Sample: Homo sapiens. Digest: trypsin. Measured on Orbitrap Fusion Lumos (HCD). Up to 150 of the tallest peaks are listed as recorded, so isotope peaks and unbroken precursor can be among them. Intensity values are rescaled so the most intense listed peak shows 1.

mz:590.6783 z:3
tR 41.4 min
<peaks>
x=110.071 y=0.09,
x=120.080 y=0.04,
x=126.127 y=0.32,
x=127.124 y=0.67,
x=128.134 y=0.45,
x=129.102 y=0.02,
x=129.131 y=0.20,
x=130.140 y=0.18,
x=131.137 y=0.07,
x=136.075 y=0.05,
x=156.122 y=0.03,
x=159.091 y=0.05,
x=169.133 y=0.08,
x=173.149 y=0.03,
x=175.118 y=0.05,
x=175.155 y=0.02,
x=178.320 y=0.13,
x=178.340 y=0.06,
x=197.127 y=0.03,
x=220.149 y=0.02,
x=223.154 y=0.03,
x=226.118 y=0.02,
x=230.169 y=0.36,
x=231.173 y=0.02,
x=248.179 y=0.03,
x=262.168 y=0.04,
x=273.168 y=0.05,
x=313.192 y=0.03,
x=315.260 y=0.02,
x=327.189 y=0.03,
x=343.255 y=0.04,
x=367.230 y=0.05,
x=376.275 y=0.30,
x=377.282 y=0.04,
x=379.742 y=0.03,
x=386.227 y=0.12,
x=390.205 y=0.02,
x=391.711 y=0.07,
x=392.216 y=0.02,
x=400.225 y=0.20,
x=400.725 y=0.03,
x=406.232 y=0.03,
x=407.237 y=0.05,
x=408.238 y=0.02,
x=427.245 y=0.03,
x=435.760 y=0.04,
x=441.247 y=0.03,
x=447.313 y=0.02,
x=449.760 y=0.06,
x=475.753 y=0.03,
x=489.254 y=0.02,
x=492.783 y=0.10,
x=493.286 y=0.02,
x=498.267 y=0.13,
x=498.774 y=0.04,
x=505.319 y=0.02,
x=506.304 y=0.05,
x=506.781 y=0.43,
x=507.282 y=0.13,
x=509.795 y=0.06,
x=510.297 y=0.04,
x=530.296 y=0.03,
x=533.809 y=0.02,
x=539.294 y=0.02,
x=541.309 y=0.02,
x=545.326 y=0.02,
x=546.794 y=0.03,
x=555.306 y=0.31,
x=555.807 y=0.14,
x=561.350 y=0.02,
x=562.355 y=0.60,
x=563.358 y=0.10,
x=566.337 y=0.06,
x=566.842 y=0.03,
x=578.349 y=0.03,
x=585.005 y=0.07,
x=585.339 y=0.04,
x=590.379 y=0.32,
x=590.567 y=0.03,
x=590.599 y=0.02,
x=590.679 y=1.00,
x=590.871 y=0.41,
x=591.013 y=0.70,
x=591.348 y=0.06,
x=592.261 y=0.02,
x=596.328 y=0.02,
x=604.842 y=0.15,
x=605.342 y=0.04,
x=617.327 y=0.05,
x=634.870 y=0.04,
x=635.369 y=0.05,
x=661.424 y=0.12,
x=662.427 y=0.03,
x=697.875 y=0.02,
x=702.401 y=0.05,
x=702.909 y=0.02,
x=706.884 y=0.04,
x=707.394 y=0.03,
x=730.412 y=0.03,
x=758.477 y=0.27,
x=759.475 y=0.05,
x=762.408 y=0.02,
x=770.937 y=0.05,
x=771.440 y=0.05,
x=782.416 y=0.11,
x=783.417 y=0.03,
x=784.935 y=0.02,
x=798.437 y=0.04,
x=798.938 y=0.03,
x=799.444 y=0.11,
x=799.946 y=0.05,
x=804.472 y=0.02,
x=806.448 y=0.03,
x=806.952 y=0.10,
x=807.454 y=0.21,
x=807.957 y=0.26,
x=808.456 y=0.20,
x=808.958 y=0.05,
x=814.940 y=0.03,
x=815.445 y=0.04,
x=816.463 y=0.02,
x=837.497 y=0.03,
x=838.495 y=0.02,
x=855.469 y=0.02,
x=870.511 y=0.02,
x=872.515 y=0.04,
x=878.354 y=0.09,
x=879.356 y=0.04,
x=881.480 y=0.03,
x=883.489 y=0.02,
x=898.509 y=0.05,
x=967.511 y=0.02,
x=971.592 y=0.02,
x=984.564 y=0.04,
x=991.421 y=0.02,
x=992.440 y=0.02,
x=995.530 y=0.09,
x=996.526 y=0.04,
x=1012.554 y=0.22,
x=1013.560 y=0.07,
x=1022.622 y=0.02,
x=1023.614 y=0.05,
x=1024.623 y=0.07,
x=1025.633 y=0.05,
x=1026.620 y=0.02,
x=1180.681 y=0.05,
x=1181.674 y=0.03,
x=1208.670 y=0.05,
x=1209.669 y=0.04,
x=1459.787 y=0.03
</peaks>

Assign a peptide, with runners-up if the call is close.
(tmt)-HRFEVNPVWK(tmt) (firm, 99%)

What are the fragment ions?
110.071 = imm(H), 120.080 = imm(F), 126.127 = reporter ion, 127.124 = reporter ion, 128.134 = reporter ion, 129.131 = reporter ion, 130.140 = reporter ion, 131.137 = reporter ion, 159.091 = imm(W), 169.133 = int(PV-CO), 197.127 = int(PV), 230.169 = whole tag, 231.173 = whole tag isotope, 262.168 = b2²⁺, 273.168 = y2-NH3²⁺, 327.189 = b3-NH3²⁺, 367.230 = b1, 376.275 = y1, 377.282 = y1 isotope, 379.742 = y4²⁺, 391.711 = b4-NH3²⁺, 392.216 = b4-NH3²⁺ isotope, 400.225 = b4²⁺, 400.725 = b4²⁺ isotope, 441.247 = b5-NH3²⁺, 449.760 = b5²⁺, 498.267 = b6-NH3²⁺, 505.319 = b2-H2O, 506.304 = b2-NH3, 506.781 = b6²⁺, 507.282 = b6²⁺ isotope, 545.326 = y2-NH3, 546.794 = b7-NH3²⁺, 555.306 = b7²⁺, 555.807 = b7²⁺ isotope, 562.355 = y2, 563.358 = y2 isotope, 585.005 = precursor-NH3³⁺, 585.339 = precursor-NH3³⁺ isotope, 590.679 = precursor³⁺, 591.013 = precursor³⁺ isotope, 591.348 = precursor³⁺ 2nd isotope, 596.328 = b8-NH3²⁺, 604.842 = b8²⁺, 605.342 = b8²⁺ isotope, 661.424 = y3, 662.427 = y3 isotope, 697.875 = b9²⁺, 702.401 = y9²⁺, 702.909 = y9²⁺ isotope, 758.477 = y4, 759.475 = y4 isotope, 782.416 = b4-NH3, 783.417 = b4-NH3 isotope, 799.444 = b4, 870.511 = a5, 872.515 = y5, 881.480 = b5-NH3, 898.509 = b5, 971.592 = y6, 984.564 = a6, 995.530 = b6-NH3, 996.526 = b6-NH3 isotope, 1012.554 = b6, 1013.560 = b6 isotope, 1180.681 = a8, 1181.674 = a8 isotope, 1208.670 = b8, 1209.669 = b8 isotope

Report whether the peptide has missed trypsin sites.
The missed-cleavage count is 1, with no cut after R2.

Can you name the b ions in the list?
b1, b2, b4, b5, b6, b7, b8 and b9.